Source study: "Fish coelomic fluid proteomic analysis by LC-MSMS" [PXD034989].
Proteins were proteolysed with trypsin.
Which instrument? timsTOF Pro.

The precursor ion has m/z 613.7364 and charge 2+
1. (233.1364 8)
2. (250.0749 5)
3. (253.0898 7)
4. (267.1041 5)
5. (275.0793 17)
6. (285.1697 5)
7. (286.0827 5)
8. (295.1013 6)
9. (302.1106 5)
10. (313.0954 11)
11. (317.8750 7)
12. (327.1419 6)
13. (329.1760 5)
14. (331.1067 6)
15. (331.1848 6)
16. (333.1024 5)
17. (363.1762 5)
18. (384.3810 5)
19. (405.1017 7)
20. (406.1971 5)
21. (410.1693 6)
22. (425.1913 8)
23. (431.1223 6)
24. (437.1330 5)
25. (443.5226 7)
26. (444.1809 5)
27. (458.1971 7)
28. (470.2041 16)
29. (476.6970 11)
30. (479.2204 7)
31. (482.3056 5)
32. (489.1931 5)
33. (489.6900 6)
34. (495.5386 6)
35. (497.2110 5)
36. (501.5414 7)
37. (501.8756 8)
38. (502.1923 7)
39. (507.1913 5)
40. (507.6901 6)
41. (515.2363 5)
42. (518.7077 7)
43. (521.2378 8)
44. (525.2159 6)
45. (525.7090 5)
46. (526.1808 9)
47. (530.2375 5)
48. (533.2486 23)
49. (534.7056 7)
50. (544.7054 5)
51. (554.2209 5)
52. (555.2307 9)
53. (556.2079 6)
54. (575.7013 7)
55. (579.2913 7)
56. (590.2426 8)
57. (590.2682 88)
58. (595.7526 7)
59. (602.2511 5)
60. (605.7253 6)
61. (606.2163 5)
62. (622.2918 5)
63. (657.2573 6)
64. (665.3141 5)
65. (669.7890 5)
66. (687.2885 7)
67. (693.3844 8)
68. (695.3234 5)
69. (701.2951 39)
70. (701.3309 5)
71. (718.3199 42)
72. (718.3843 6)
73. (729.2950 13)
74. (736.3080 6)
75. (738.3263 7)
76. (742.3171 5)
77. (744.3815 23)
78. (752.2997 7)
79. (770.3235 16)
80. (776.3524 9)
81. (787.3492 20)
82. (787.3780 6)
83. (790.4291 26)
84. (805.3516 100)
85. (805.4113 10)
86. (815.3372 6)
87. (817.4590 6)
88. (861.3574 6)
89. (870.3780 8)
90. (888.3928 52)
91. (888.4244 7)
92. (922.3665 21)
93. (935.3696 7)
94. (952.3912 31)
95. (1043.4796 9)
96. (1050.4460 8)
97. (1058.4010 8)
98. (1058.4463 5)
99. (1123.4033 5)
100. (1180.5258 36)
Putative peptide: NC(+57.02)M(+15.99)SQGWDGR - 99%
Mods: carbamidomethylation on C2 and oxidation on M3
Chemical formula: C47H71N17O18S2
Theoretical neutral mass: 1225.4604 Da
Error: -1.8 ppm
Cleavages seen: 5 of 9
Order taken from the database: N1-C2, W7-R10
Assignments: 533.2486 y4 | 590.2682 y5 | 718.3199 y6 | 805.3516 y7 | 952.3912 y8 | 476.6970 y8++ | 275.0793 b2 | 515.2363 y4-H2O | 701.2951 y6-NH3 | 787.3492 y7-H2O | 888.3928 y8-CH4SO | 935.3696 y8-NH3